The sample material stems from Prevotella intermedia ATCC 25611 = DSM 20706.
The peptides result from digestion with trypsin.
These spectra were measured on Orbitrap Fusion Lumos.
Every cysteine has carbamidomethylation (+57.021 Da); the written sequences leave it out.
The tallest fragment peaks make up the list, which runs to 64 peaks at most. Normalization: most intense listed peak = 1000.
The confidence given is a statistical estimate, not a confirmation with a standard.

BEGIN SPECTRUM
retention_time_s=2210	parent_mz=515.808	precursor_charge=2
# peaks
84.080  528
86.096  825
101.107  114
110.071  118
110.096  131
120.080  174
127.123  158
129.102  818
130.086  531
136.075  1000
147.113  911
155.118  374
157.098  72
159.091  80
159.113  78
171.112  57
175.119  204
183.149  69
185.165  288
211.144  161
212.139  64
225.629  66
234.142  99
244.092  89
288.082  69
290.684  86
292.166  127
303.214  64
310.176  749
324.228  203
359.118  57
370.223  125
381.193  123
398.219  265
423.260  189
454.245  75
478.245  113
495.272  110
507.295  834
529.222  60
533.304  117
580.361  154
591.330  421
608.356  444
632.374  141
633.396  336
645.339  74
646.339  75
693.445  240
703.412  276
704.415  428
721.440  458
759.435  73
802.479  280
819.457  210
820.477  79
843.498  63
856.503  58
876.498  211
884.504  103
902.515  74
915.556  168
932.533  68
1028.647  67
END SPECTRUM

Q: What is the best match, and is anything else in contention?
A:
#1 (+26.02)-KGWPILYK: 0.90

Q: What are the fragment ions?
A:
- y(1), 147.113
- y(2), 310.176
- y(3), 423.260
- y(5), 633.396
- y(7), 876.498
- b(1), 155.118
- b(2), 212.139
- b(3), 398.219
- b(4), 495.272
- b(5), 608.356
- b(6), 721.440
- b(7), 884.504
- y(1)-18, 129.102
- y(1)-17, 130.086
- y(2)-18, 292.166
- b(3)-17, 381.193
- b(4)-17, 478.245
- b(5)-17, 591.330
- b(6)-17, 704.415
- a(1), 127.123
- a(3), 370.223
- a(5), 580.361
- a(6), 693.445
- a(7), 856.503
- precursor-17^2, 507.295
- internal PI-28, 183.149
- internal PI, 211.144
- internal PIL, 324.228
- internal GWPI, 454.245
- K-17 immonium, 84.080
- L/I immonium, 86.096
- K immonium, 101.107
- Y immonium, 136.075
- W immonium, 159.091

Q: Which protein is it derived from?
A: Peptidase M16 (CTM58_01135, A0A2M8TSA9), residues 551 to 558 (shared; other genes: 13).

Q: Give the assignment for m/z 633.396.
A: The peak at m/z 633.396 comes from y(5), that is, the last 5 residues (PILYK), charge 1+.